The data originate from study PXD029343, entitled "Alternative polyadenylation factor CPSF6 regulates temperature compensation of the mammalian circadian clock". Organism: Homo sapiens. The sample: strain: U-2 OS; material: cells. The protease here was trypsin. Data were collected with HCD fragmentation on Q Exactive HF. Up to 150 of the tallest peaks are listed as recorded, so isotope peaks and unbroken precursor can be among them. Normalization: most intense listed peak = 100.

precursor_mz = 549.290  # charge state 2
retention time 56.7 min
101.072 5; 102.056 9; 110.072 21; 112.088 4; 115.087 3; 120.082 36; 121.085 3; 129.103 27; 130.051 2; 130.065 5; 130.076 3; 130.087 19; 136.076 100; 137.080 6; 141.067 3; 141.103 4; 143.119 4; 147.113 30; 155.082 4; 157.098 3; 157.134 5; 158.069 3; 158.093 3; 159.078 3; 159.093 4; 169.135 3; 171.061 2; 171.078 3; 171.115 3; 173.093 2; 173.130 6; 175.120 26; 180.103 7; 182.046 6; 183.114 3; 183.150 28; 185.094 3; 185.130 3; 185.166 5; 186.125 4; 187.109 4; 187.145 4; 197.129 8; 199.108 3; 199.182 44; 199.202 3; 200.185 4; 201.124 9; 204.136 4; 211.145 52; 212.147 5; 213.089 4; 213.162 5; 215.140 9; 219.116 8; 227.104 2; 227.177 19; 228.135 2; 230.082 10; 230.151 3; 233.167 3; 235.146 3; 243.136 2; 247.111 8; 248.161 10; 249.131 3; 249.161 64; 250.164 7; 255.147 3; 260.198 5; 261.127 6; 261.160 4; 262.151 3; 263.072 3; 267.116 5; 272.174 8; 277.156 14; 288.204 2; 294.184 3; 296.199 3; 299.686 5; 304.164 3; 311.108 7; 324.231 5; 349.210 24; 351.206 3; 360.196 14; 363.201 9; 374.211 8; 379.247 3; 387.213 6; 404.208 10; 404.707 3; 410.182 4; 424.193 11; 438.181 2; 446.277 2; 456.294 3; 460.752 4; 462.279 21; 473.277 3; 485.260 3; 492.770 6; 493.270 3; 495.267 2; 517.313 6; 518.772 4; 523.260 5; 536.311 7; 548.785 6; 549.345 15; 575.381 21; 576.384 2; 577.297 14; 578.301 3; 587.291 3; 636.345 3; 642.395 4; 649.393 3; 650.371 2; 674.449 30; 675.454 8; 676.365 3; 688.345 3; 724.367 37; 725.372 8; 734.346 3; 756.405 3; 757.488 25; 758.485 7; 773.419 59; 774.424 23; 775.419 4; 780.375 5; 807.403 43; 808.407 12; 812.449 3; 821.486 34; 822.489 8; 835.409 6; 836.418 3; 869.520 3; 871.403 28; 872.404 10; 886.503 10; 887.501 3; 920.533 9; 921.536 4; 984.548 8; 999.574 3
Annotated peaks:
175.120 → y1
262.151 → y2
363.201 → y3
577.297 → y5
724.367 → y6
871.403 → y7
227.177 → b2
374.211 → b3
158.093 → y1-NH3
807.403 → y7-CH4SO
199.182 → a2
112.088 → immonium R-NH3
120.082 → immonium F
121.085 → immonium F isotope
200.185 → a2 isotope
578.301 → y5 isotope
725.372 → y6 isotope
808.407 → y7-CH4SO isotope
872.404 → y7 isotope
Interpretation: IIM(ox)FDVTSR
Posterior probability: 65%
Alternative assignments: anything else [35%]